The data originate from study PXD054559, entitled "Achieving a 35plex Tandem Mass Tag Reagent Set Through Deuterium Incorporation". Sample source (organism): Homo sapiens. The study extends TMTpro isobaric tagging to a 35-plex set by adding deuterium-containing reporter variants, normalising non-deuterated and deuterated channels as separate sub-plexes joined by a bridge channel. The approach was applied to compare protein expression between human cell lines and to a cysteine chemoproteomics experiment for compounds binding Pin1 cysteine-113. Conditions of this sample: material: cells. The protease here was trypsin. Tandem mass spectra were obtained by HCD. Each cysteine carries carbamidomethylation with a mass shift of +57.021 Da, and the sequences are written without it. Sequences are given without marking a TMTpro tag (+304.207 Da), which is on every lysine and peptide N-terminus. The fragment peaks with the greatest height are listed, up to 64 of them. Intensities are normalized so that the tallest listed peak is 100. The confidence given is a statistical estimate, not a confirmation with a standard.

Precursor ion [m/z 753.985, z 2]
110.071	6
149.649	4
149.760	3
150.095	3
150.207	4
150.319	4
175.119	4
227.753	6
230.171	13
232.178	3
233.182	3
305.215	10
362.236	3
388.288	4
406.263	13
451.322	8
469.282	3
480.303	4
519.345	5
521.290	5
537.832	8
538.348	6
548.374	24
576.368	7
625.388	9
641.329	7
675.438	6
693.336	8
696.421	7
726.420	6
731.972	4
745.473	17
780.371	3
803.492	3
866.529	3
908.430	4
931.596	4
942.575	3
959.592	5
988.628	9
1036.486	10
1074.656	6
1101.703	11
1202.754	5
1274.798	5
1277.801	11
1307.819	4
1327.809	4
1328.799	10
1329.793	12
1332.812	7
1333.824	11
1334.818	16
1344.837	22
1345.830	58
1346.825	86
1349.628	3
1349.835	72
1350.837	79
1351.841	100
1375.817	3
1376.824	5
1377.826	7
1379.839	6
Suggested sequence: TLGVQRPK
Match probability: 90%
Formula: C55[13C]14H121N15[15N]4O17 | Calculated monoisotopic mass: 1505.9539 Da | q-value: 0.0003 | Protein match: Myb-binding protein 1A (MYBBP1A, Q9BQG0) | Protein positions: 1141-1148 | Organism: Homo sapiens | Order not shown by the fragments: none
Peak labels:
548.374  y2
745.473  precursor-17^2
406.263  b1
1101.703  y7
305.215  whole tag
988.628  y6
451.322  y1
576.368  b3
675.438  b4
519.345  b2
959.592  b6
480.303  b6^2
931.596  y5
942.575  b6-17
803.492  b5